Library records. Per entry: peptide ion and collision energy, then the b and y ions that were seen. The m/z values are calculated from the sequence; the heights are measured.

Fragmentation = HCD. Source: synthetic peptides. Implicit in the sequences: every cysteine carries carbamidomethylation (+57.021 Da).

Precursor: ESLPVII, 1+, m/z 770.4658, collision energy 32
  217.082;7 [b2]
  245.186;65 [y2]
  330.166;14 [b3]
  427.219;12 [b4]
  441.307;100 [y4]
  526.287;30 [b5]
  554.391;5 [y5]
  639.371;7 [b6]

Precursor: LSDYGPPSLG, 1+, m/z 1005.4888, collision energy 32
  201.123;2 [b2]
  316.150;4 [b3]
  373.208;16 [y4]
  470.261;100 [y5]
  527.282;9 [y6]
  536.235;3 [b5]
  633.288;2 [b6]
  690.346;1 [y7]
  817.373;3 [b8]
  930.457;2 [b9]

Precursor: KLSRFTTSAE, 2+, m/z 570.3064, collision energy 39
  148.060;100 [y1]
  219.098;38 [y2]
  242.186;5 [b2]
  306.130;4 [y3]
  329.218;1 [b3]
  367.221;3 [b6 2+]
  417.745;5 [b7 2+]
  461.261;7 [b8 2+]
  485.319;8 [b4]
  496.780;3 [b9 2+]
  632.388;2 [b5]
  733.436;4 [b6]
  811.394;3 [y7]
  834.483;5 [b7]
  898.427;39 [y8]
  921.515;10 [b8]
  992.552;6 [b9]
  1011.511;31 [y9]

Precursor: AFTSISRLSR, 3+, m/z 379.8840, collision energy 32
  175.119;16 [y1]
  219.113;7 [b2]
  262.151;3 [y2]
  309.688;5 [y5 2+]
  366.230;8 [y6 2+]
  375.235;6 [y3]
  409.746;29 [y7 2+]
  438.751;6 [b8 2+]
  460.270;100 [y8 2+]
  533.804;17 [y9 2+]
  618.368;2 [y5]

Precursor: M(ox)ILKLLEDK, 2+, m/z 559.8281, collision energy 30
  147.113;46 [y1]
  261.127;50 [b2]
  262.140;66 [y2]
  374.211;26 [b3]
  391.182;15 [y3]
  429.768;14 [y7 2+]
  504.266;30 [y4]
  615.390;12 [b5]
  617.350;35 [y5]
  728.474;16 [b6]
  745.445;44 [y6]
  857.516;27 [b7]
  858.529;100 [y7]
  972.543;28 [b8]

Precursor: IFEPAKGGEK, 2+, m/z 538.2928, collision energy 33
  147.113;12 [y1]
  261.160;34 [b2]
  333.177;1 [y3]
  343.697;18 [b6 2+]
  390.198;21 [y4]
  408.217;2 [y8 2+]
  465.240;1 [b9 2+]
  481.751;6 [y9 2+]
  518.293;12 [y5]
  558.292;6 [b5]
  589.330;8 [y6]
  686.387;100 [b6]
  815.426;29 [y8]
  962.494;19 [y9]

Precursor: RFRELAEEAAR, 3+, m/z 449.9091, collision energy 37
  175.119;84 [y1]
  230.643;19 [b3 2+]
  246.156;14 [y2]
  295.164;20 [b4 2+]
  304.177;10 [b2]
  317.193;54 [y3]
  351.706;5 [b5 2+]
  387.224;9 [b6 2+]
  446.236;64 [y4]
  451.746;43 [b7 2+]
  460.278;2 [b3]
  516.267;100 [b8 2+]
  522.775;6 [y9 2+]
  551.786;38 [b9 2+]
  575.278;55 [y5]
  587.304;17 [b10 2+]
  596.309;38 [y10 2+]
  646.315;46 [y6]
  759.400;15 [y7]
  888.442;8 [y8]
  902.484;1 [b7]
  1031.527;1 [b8]

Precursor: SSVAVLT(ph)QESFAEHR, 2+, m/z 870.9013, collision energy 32
  175.071;8 [b2]
  175.119;21 [y1]
  274.140;45 [b3]
  312.178;36 [y2]
  345.177;100 [b4]
  441.220;10 [y3]
  444.245;33 [b5]
  512.258;17 [y4]
  557.329;4 [b6]
  649.282;4 [y10 2+]
  659.326;13 [y5]
  698.816;4 [y11 2+]
  734.335;7 [y12 2+]
  746.358;44 [y6]
  783.869;3 [y13 2+]
  875.401;43 [y7]
  1003.459;37 [y8]
  1184.473;8 [y9]
  1297.557;11 [y10]
  1396.626;4 [y11]